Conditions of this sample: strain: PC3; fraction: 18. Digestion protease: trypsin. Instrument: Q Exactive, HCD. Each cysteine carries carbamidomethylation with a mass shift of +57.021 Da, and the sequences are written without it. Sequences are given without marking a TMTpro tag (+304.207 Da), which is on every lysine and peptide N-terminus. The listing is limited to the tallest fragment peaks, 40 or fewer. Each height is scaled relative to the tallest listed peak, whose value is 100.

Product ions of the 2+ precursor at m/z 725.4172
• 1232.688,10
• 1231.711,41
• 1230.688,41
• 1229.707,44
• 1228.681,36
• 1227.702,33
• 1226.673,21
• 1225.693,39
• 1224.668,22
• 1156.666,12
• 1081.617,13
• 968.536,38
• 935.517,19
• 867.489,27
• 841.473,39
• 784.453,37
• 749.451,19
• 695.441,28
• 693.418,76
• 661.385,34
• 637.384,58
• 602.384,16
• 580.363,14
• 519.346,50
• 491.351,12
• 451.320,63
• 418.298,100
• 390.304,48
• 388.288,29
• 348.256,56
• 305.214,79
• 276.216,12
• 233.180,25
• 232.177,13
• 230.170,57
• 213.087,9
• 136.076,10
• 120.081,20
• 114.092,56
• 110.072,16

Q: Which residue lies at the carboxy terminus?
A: The residue is lysine (K).

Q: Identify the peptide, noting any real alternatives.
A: LTM(ox)FGEK, secure

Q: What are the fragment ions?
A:
mz,ion
120.081,imm F
305.214,whole tag
390.304,a1
418.298,b1
451.320,y1
491.351,a2
519.346,b2
580.363,y2
602.384,b3-CH4SO
637.384,y3
693.418,p-CH4SO++
749.451,b4-CH4SO
784.453,y4
867.489,y5-CH4SO
935.517,b6-CH4SO
968.536,y6-CH4SO

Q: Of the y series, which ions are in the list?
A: y1, y2, y3 and y4.

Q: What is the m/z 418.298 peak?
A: Ion b1 is the peak at m/z 418.298: the first residue (L), charge 1+.

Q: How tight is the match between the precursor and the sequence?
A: Error +0.3 ppm vs. calculated m/z 725.4170.